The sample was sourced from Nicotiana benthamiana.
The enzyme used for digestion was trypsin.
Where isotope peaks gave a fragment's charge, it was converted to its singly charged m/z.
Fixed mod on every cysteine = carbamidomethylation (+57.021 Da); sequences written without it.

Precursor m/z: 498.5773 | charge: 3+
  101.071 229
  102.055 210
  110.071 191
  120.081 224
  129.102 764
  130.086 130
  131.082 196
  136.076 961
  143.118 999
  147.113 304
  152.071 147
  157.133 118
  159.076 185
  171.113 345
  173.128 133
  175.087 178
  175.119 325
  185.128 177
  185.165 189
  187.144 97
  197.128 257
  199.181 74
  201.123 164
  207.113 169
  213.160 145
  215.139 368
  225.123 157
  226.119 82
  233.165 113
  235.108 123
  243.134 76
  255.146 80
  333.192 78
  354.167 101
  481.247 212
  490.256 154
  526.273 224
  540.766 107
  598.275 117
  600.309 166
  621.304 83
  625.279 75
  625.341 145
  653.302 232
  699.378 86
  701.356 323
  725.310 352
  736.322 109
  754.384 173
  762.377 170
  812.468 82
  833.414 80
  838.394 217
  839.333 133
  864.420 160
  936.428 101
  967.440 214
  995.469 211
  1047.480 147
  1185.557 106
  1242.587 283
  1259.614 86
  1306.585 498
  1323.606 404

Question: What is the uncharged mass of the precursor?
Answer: Evaluating 3 × (m/z − 1.00728) gives 1492.710 Da.

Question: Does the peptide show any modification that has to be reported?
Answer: Yes. Modification(s): oxidation on M11.

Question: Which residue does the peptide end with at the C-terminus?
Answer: K (lysine).

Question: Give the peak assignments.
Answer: 147.11 (y1); 967.44 (y8); 540.77 (y9^2); 598.28 (y10^2); 1323.61 (y11); 171.11 (b2); 129.10 (y1-H2O); 130.09 (y1-NH3); 1259.61 (y11-CH4SO); 1306.59 (y11-NH3); 653.30 (y11-H2O^2); 143.12 (a2); 101.07 (Imm-Q); 102.06 (Imm-E)

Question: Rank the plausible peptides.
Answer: GLQDLKEDATM[+15.9949]EK (99%)

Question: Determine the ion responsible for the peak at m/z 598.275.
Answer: The identity of the m/z 598.275 peak is y10^2: the last 10 residues (DLKEDATMEK), charge 2+.

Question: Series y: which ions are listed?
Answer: y1, y8, y9, y10 and y11.

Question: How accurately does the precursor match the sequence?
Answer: The m/z should be 498.5766 in theory, so the error is +1.4 ppm.

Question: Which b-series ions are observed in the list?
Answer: b2.